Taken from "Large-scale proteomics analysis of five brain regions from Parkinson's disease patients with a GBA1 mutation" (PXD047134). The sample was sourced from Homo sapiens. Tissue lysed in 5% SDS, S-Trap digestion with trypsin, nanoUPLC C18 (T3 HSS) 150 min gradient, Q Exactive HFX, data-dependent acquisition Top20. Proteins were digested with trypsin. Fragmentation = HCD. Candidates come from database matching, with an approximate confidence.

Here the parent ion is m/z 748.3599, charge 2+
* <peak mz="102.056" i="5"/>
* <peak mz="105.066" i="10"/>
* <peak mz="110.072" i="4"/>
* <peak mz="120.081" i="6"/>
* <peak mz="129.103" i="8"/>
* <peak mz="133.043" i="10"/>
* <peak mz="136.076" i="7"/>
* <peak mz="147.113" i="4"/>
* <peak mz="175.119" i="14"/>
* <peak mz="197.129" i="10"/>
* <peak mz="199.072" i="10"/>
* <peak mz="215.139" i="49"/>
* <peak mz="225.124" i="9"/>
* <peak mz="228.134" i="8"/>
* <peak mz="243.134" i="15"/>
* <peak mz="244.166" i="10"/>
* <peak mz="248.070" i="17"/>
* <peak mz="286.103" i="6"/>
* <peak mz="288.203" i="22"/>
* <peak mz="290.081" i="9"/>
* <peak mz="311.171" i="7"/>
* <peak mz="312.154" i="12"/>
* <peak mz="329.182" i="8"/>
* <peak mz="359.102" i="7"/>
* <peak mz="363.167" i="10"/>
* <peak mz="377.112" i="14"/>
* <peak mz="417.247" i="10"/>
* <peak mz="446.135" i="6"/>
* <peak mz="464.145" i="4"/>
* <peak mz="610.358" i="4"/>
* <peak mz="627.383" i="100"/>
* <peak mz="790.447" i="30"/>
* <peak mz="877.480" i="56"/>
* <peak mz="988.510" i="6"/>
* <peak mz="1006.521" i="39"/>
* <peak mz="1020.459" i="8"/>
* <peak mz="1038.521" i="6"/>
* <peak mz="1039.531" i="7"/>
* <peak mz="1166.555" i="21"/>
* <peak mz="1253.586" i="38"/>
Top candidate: ELSC[Carbamidomethyl]ESYPIELR, high
Modified residues: carbamidomethylation on C4 | Precursor error: +1.9 ppm | Explained intensity: 79% | Bonds covered: 9 of 11 | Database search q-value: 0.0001 | Protein: Adhesion G protein-coupled receptor L3 (ADGRL3, Q9HAR2) | Residues: 33-44 | Taxon: Homo sapiens | Precursor neutral mass: 1494.705 Da
Peak annotations: 175.119 [y1] | 288.203 [y2] | 417.247 [y3] | 627.383 [y5] | 790.447 [y6] | 877.480 [y7] | 1006.521 [y8] | 1166.555 [y9] | 1253.586 [y10] | 243.134 [b2] | 610.358 [y5-NH3] | 988.510 [y8-H2O] | 225.124 [b2-H2O] | 312.154 [b3-H2O] | 102.056 [a1] | 215.139 [a2] | 248.070 [int(SC[Carbamidomethyl])] | 290.081 [int(C[Carbamidomethyl]E)] | 359.102 [int(SC[Carbamidomethyl]E-H2O)] | 377.112 [int(SC[Carbamidomethyl]E)] | 464.145 [int(SC[Carbamidomethyl]ES)] | 133.043 [imm C(cam)] | 136.076 [imm Y]